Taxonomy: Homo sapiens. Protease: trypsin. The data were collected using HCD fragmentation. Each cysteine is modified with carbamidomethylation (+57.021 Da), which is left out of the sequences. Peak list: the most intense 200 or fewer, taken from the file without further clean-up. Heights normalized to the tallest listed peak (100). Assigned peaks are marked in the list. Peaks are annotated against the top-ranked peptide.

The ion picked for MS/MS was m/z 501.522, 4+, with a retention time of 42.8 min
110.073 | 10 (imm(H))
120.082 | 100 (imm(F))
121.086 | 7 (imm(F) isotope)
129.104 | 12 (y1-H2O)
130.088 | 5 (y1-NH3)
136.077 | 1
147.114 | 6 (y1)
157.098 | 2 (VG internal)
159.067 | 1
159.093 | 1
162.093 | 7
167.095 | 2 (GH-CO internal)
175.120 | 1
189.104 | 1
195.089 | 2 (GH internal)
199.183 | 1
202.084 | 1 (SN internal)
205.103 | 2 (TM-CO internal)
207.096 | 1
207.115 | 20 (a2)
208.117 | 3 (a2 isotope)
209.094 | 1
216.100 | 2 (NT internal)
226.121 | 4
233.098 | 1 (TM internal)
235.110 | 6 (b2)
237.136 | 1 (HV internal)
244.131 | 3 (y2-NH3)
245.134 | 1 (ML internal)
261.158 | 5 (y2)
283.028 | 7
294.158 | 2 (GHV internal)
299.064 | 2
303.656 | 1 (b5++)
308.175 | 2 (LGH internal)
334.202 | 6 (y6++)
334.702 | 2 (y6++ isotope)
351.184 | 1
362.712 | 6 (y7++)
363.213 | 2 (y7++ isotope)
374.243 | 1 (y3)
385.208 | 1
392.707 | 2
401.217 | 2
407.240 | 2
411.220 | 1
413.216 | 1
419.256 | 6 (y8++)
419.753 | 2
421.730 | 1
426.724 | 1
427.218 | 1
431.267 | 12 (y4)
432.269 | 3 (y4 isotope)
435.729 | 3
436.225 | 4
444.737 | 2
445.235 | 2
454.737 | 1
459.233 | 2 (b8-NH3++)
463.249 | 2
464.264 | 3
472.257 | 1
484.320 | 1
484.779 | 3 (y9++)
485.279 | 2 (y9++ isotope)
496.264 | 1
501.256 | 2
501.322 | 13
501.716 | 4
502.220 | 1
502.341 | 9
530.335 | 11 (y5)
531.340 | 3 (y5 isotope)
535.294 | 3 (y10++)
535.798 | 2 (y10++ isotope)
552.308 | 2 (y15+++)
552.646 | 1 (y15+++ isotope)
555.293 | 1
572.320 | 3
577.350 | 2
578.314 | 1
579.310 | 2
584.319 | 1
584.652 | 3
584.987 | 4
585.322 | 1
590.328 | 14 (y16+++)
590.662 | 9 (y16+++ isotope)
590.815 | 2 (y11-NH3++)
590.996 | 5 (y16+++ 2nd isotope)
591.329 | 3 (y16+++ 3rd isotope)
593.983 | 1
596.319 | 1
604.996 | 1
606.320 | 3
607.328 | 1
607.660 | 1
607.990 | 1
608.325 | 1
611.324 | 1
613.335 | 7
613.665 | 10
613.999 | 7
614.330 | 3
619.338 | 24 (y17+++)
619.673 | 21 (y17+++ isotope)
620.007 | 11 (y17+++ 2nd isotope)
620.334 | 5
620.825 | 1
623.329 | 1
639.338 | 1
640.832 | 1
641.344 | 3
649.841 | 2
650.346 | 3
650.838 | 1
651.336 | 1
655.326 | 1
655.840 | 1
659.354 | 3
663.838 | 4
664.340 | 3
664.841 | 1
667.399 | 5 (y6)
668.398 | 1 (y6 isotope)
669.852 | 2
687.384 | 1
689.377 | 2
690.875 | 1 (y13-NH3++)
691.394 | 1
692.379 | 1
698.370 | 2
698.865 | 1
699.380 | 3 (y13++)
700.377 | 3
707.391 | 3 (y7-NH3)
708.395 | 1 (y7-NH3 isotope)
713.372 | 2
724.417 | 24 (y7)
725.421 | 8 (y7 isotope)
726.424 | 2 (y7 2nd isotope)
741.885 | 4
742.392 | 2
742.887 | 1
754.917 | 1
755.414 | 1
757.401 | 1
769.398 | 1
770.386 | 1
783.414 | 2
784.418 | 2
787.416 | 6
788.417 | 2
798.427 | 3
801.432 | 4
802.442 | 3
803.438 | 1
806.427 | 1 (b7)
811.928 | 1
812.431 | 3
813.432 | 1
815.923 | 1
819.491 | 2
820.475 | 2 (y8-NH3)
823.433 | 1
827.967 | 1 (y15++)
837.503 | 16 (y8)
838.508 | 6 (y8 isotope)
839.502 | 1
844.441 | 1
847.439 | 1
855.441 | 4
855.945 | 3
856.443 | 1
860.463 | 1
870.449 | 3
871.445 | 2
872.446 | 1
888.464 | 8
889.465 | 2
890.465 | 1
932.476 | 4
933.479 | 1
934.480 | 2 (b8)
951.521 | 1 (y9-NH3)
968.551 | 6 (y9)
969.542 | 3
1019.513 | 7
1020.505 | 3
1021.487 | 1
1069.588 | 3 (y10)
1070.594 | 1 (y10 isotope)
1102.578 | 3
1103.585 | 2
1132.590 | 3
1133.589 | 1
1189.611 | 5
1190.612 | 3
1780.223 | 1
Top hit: FSNTRLSQTMLGHVGLNK, probability 99%
Mods: none; Elemental formula: C86H143N27O26S; Cleavages seen: 15 of 17; Protein's organism: Homo sapiens; Precursor neutral mass: 2002.059 Da; Residues whose order the peaks leave open: T4-R5, L6-S7